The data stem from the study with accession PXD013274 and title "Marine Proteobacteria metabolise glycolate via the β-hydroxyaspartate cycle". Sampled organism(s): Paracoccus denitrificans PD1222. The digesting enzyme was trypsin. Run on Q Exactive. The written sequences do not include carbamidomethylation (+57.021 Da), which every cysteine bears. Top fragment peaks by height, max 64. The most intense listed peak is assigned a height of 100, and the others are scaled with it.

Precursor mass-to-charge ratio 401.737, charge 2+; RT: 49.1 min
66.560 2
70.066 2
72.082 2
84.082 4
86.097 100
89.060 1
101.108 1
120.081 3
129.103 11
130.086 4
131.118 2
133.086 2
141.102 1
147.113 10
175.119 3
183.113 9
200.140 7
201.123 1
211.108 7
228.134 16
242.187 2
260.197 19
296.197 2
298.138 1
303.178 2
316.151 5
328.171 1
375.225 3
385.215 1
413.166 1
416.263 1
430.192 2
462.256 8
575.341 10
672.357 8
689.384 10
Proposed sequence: LNLSDLK
Probability: 0.99
Formula: C35H63N9O12
Calculated mass: 801.4596 Da
Explained intensity: 90%
Backbone bonds with an ion: 6 of 6
Organism: Paracoccus denitrificans
Precursor neutral mass: 801.459 Da
Ion assignments: immonium K-NH3 at 84.082 | immonium L/I at 86.097 | immonium K at 101.108 | y(1)-H2O at 129.103 | y(1)-NH3 at 130.086 | y(1) at 147.113 | internal-LS-H2O at 183.113 | a(2) at 200.140 | internal-LS at 201.123 | b(2)-NH3 at 211.108 | b(2) at 228.134 | y(2)-H2O at 242.187 | y(2) at 260.197 | internal-LSD-H2O at 298.138 | internal-LSD at 316.151 | y(3) at 375.225 | internal-NLSD at 430.192 | y(4) at 462.256 | y(5) at 575.341 | y(6)-NH3 at 672.357 | y(6) at 689.384